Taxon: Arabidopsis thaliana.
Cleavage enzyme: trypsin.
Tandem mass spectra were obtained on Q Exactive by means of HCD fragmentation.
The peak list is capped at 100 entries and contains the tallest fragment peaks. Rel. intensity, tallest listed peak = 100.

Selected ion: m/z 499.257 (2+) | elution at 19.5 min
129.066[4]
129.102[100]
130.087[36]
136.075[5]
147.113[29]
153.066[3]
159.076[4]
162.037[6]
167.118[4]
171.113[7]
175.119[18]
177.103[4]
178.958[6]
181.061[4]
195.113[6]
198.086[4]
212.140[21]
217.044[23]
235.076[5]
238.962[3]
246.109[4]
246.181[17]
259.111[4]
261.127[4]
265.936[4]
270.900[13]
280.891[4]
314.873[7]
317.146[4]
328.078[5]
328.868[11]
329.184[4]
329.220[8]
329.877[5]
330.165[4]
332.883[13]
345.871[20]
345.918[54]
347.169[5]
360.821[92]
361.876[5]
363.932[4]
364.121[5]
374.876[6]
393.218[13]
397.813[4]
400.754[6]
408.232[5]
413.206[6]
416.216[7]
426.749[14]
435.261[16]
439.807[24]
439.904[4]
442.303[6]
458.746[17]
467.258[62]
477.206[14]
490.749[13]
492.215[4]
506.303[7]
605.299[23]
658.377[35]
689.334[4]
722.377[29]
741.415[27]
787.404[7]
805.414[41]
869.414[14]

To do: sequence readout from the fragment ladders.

A precursor at m/z 499.257 with charge 2+ means a neutral mass of 996.499 Da.

y fragments, read from the C-terminus, starting with one water and one proton (19.018):
y1 147.113: +128.095 = K
y2 246.181: +99.068 = V
y3 393.218: +147.037 = M(+15.99)
y4 506.303: +113.085 = L/I
y6 722.377: +216.074 = a mass that would fit D + T, or E + S
y7 869.414: +147.037 = M(+15.99)
The gap from the last y ion to the whole peptide (MH+) is 128.09, which corresponds to K

From the N-terminus, the b series, with one proton (1.007) as its origin:
b? 492.215: +491.208 = an unassigned stretch
b? 605.299: +113.084 = L/I
Last b ion to whole peptide (MH+, less water): 374.20 = an unassigned stretch

Partial sequence: KM(ox)[gap 216.074]LM(ox)VK. L stands for leucine or isoleucine, which have the same mass.

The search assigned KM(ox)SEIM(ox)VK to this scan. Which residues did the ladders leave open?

SE accounts for the 216.074 gap (calc. 216.075).
Calculated mass 996.498 Da; observed 996.499 Da.

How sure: firm, 99%
Annotation:
mz,ion
129.102,y1-H2O
130.087,y1-NH3
147.113,y1
212.140,b2-CH4SO
246.181,y2
259.111,b2-NH3
329.220,y3-CH4SO
393.218,y3
442.303,y4-CH4SO
467.258,p-CH4SO++
490.749,p-NH3++
492.215,b4
506.303,y4
605.299,b5
658.377,y6-CH4SO
722.377,y6
787.404,b7-CH4SO
805.414,y7-CH4SO
869.414,y7